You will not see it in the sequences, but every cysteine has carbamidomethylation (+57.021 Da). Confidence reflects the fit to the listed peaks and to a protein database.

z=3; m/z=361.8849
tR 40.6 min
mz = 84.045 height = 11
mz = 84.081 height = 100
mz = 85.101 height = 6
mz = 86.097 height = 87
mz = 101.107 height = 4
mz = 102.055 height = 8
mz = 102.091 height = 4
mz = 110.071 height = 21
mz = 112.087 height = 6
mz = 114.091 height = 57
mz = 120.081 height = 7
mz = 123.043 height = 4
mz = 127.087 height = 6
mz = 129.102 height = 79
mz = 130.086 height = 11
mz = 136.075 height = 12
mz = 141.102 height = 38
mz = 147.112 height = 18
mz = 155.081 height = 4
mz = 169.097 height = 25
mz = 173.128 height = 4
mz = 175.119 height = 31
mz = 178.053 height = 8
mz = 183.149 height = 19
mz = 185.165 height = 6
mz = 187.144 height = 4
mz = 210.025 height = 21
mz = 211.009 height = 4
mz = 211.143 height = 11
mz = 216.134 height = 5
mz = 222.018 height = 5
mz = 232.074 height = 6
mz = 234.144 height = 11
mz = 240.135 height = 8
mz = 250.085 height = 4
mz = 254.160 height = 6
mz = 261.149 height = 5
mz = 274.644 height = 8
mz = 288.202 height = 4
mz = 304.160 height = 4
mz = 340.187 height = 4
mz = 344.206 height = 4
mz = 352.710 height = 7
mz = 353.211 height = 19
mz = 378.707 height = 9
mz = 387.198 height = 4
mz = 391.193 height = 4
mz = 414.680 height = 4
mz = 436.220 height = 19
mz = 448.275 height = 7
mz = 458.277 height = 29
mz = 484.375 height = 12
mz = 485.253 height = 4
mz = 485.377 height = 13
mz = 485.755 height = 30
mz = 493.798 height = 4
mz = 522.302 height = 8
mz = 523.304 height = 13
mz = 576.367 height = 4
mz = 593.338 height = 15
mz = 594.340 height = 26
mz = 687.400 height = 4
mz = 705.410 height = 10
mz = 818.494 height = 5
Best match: PAPIEKTISK 99%
Modified residues: none
Formula: C49H86N12O15
Termini: one end was not made by the enzyme
Stretches of unproven order: T7-I8
What each peak is: 147.112 -> y1 +K, 234.144 -> y2 +S, 448.275 -> y4 +TI, 576.367 -> y5 +K, 705.410 -> y6 +E, 353.211 -> y6^2+, 818.494 -> y7 +I, 458.277 -> y8^2+ +P, 493.798 -> y9^2+ +A, 169.097 -> b2 +PA, 129.102 -> y1-H2O, 130.086 -> y1-NH3, 216.134 -> y2-H2O, 687.400 -> y6-H2O, 344.206 -> y6-H2O^2+, 141.102 -> a2, 340.187 -> int PIE, 84.045 -> immonium E-H2O, 84.081 -> immonium K-NH3, 86.097 -> immonium L/I, 101.107 -> immonium K, 102.055 -> immonium E

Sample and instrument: Species listed for the study: Homo sapiens and Mus musculus. The protease here was trypsin. Analysis was carried out on Q Exactive.